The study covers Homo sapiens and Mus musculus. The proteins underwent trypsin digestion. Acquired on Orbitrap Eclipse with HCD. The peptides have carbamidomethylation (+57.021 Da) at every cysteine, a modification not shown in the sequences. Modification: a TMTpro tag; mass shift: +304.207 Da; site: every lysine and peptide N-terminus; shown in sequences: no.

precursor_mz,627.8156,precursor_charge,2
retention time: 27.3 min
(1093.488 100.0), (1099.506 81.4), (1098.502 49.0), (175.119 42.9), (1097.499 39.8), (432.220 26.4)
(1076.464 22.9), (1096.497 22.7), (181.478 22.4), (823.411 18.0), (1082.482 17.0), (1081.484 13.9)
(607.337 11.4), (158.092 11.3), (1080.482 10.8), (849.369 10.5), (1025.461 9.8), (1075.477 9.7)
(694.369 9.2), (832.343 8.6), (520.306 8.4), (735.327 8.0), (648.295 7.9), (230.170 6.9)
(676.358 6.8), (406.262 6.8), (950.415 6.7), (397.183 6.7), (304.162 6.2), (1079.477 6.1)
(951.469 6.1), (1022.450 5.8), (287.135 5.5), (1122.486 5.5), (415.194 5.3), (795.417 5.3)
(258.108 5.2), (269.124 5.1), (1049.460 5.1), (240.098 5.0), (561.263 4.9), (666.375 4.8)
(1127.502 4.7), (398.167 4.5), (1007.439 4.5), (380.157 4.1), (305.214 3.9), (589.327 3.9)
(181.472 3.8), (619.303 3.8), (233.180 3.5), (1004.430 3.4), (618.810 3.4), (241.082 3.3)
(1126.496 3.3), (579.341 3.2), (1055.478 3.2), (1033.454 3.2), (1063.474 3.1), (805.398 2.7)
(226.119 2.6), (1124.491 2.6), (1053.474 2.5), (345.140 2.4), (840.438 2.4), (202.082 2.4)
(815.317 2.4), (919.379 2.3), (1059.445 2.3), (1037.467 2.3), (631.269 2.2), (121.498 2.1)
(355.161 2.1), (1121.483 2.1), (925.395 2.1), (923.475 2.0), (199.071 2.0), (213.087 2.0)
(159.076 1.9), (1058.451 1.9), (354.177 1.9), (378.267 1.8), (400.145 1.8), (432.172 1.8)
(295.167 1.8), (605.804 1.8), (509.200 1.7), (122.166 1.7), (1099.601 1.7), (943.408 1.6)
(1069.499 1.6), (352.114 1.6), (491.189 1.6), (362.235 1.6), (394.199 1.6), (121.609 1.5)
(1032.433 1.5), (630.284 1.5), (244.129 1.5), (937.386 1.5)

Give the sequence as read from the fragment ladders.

A precursor at m/z 627.8156 with charge 2+ means a neutral mass of 1253.617 Da.

With water plus a proton (19.018) as the starting point, the y ladder from the C-terminus reads:
y1 175.119: +156.101 = R
y2 304.162: +129.043 = E
y3 432.220: +128.058 = Q
y4 561.263: +129.043 = E
y5 648.295: +87.032 = S
y6 735.327: +87.032 = S
y7 849.369: +114.042 = N
From the end of the y ladder to the whole peptide (MH+): 405.25 = T with the terminal +304.21

b ladder as read from the N-terminus, with a proton (1.007) as the base:
b1 406.262: +405.255 = T with the terminal +304.21
b2 520.306: +114.044 = N
b3 607.337: +87.031 = S
b4 694.369: +87.032 = S
b5 823.411: +129.042 = E
b6 951.469: +128.058 = Q
From the last b ion up to MH+ less water: 285.14 = a gap that may be E + R, or V + W (this step gives no order)

The matched peptide reads TNSSEQER and has a calculated mass of 1253.617 Da.

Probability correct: 0.99
Fragment matches: y_1-NH3 158.092, y_1 175.119, y_2-NH3 287.135, y_2 304.162, tag ion 305.214, internal SEQ 345.140, a_1 378.267, b_1 406.262, y_3-NH3 415.194, internal SSEQ 432.172, y_3 432.220, b_2 520.306, y_4 561.263, a_3 579.341, b_3-H2O 589.327, b_3 607.337, precursor-H2O²⁺ 618.810, precursor-NH3²⁺ 619.303, y_5-H2O 630.284, y_5-NH3 631.269, y_5 648.295, a_4 666.375, b_4-H2O 676.358, b_4 694.369, y_6 735.327, a_5 795.417, b_5-H2O 805.398, b_5 823.411, y_7-NH3 832.343, y_7 849.369, a_6 923.475, b_6 951.469